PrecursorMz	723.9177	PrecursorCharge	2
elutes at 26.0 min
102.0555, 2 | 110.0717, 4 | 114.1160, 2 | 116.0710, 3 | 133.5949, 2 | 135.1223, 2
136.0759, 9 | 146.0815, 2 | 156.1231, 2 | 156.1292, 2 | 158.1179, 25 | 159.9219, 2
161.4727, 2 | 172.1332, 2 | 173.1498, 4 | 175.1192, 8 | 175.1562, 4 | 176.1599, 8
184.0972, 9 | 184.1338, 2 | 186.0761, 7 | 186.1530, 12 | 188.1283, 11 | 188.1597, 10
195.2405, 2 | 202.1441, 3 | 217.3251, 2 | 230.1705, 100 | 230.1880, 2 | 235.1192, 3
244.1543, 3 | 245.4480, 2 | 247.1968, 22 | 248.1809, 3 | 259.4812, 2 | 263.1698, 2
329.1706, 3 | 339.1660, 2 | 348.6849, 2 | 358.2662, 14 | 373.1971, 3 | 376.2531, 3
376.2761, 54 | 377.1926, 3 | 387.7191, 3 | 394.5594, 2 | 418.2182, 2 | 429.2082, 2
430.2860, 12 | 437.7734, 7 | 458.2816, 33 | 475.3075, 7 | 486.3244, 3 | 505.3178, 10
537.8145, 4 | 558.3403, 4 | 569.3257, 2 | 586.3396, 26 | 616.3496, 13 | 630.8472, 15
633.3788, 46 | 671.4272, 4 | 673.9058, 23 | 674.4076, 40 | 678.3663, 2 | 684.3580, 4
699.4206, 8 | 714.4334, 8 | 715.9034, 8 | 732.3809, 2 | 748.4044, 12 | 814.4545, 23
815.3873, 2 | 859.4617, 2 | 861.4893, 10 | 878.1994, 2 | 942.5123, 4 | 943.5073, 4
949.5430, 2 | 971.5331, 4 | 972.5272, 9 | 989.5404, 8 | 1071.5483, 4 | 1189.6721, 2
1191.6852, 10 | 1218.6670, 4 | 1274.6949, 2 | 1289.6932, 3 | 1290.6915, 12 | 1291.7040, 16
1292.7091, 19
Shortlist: {"[TMT6plex]-K[Succinyl]QIDQEK[TMT6plex]": "probable, 90%"}
Chemical formula: C57[13C]8H109N13[15N]2O21
Precursor error: +5.3 ppm
Matched intensity: 50%
From protein: Myosin-4 (Myh4, Q5SX39)
Position in protein: 1535-1541
Protein's organism: Mus musculus
Measured neutral mass: 1445.821 Da
Peak labels:
102.0555 → Imm-E
230.1705 → tag ion
358.2662 → y1-H2O
376.2761 → y1
430.2860 → a1
458.2816 → b1
505.3178 → y2
558.3403 → a2
586.3396 → b2
616.3496 → y3-NH3
633.3788 → y3
671.4272 → a3
699.4206 → b3
748.4044 → y4
814.4545 → b4
861.4893 → y5
942.5123 → b5
943.5073 → b5 M+1
971.5331 → y6-H2O
972.5272 → y6-NH3
989.5404 → y6
1071.5483 → b6

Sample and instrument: Sample from Mus musculus. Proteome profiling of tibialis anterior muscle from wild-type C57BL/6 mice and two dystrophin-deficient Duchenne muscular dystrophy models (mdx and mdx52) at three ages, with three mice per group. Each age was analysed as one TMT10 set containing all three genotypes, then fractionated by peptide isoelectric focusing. Conditions of this sample: strain: C57BL/6 background; material: tibialis anterior muscle; health: mixed: healthy and Duchenne muscular dystrophy models; time: 80 weeks of age; multiplexed genotypes: wild type, mdx, mdx52 (3 mice each); fraction: IEF fraction 29. Cleaved with trypsin. Acquisition: HCD on Q Exactive.